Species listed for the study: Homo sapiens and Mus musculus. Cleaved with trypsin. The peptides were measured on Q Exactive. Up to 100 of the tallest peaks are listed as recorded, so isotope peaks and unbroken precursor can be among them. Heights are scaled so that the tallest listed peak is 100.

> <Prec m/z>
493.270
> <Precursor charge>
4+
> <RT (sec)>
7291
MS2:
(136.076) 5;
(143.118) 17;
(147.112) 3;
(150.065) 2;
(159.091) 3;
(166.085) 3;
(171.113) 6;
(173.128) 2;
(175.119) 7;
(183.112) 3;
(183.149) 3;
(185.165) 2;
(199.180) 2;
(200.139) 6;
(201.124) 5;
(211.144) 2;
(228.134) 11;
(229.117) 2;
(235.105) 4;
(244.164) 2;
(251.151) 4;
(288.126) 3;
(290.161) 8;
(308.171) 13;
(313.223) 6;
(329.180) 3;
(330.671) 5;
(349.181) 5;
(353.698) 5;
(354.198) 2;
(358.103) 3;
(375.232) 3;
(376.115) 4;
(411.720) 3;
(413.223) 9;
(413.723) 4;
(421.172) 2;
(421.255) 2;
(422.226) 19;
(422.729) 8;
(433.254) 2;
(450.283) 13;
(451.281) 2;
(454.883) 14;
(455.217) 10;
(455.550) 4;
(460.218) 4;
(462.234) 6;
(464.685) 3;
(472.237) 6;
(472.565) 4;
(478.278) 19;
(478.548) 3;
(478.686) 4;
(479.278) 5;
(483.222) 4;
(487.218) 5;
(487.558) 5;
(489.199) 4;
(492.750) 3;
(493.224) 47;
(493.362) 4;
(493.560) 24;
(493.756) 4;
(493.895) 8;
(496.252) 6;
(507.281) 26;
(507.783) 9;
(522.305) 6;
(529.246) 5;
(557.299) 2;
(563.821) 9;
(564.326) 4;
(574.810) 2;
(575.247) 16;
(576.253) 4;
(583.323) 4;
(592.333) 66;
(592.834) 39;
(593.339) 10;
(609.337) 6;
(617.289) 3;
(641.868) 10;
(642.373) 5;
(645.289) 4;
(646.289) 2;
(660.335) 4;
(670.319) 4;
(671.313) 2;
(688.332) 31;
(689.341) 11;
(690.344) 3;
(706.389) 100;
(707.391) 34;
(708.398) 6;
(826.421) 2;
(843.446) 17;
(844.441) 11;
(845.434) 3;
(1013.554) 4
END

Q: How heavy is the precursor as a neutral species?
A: Subtract 1.00728 from the m/z and multiply the result by 4: 1969.051 Da.

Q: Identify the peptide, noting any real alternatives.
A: AKEMDLVGLGLHPLFSSR (prob. 0.99)

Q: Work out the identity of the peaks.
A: [(143.118, "int. GL-CO"), (171.113, "int. GL"), (175.119, "y1"), (183.112, "b2-NH3"), (183.149, "int. PL-CO"), (200.139, "b2"), (201.124, "int. DL-CO"), (211.144, "int. PL"), (228.134, "int. GLG"), (229.117, "int. DL"), (251.151, "int. LH"), (288.126, "b5++"), (308.171, "int. GLH"), (329.180, "b3"), (349.181, "y3"), (353.698, "y6++"), (354.198, "y6++ 13C"), (358.103, "int. EMD-H2O"), (376.115, "int. EMD"), (413.223, "y7-H2O++"), (413.723, "y7-H2O++ 13C"), (421.255, "int. LGLH"), (422.226, "y7++"), (422.729, "y7++ 13C"), (460.218, "b4"), (489.199, "int. EMDL"), (496.252, "y4"), (507.281, "y9++"), (507.783, "y9++ 13C"), (563.821, "y10++"), (564.326, "y10++ 13C"), (575.247, "b5"), (576.253, "b5 13C"), (583.323, "y11-H2O++"), (592.333, "y11++"), (592.834, "y11++ 13C"), (593.339, "y11++ 13C2"), (609.337, "y5"), (641.868, "y12++"), (642.373, "y12++ 13C"), (660.335, "a6"), (670.319, "b6-H2O"), (671.313, "b6-NH3"), (688.332, "b6"), (689.341, "b6 13C"), (690.344, "b6 13C2"), (706.389, "y6"), (707.391, "y6 13C"), (708.398, "y6 13C2"), (826.421, "b8-H2O"), (843.446, "y7"), (1013.554, "y9")]

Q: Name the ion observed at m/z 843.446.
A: Peak at m/z 843.446, assigned y7: the last 7 residues (HPLFSSR), charge 1+.

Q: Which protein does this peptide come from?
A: ATP-dependent RNA helicase DDX54 (DDX54, Q8TDD1, Homo sapiens), residues 534 to 551.

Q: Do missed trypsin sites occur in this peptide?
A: 1; cleavage was missed after K2.

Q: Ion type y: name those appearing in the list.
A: y1, y3, y4, y5, y6, y7, y9, y10, y11 and y12.